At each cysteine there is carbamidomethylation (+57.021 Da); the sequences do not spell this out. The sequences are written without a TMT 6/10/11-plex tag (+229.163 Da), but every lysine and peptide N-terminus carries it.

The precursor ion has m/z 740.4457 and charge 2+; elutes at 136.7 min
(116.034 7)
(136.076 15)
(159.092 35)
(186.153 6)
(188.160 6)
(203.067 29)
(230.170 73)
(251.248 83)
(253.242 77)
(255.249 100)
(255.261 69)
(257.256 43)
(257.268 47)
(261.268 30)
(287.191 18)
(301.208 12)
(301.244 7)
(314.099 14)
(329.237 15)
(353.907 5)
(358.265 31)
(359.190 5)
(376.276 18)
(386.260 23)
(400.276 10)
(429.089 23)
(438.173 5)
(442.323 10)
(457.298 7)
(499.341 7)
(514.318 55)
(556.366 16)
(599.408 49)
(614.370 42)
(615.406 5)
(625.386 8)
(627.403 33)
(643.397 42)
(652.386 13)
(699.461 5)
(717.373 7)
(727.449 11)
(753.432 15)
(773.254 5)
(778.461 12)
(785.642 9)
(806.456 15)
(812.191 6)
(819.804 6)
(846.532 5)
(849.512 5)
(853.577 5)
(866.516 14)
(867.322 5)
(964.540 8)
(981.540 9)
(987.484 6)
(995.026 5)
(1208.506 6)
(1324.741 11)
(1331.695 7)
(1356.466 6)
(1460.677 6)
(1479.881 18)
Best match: GVIDLTFEK
Probability: 0.99
PTMs: only the fixed ones; Chemical formula: C63[13C]8H116N12[15N]2O19; Calculated mass: 1478.8750 Da; Precursor error: +1.2 ppm; Bonds covered: 7 of 8; Precursor neutral mass: 1478.877 Da; Residues whose order the peaks leave open: F7-E8
Fragment matches:
376.276 y1
652.386 y3
753.432 y4
866.516 y5
981.540 y6
287.191 b1
386.260 b2
499.341 b3
614.370 b4
727.449 b5
358.265 a2
699.461 a5
1479.881 precursor
230.170 intact tag

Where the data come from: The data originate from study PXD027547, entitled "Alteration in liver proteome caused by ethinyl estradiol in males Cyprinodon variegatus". The sample comes from Cyprinodon variegatus. Recorded for this sample: run type: fraction series; material: liver; sex: male; TMT mix: 5 ethinyl estradiol 100 ng/L pools and 5 solvent control (DMSO) pools; time: 7 days exposure. The enzyme used for digestion was trypsin. What were the spectra measured on? LTQ Orbitrap Elite.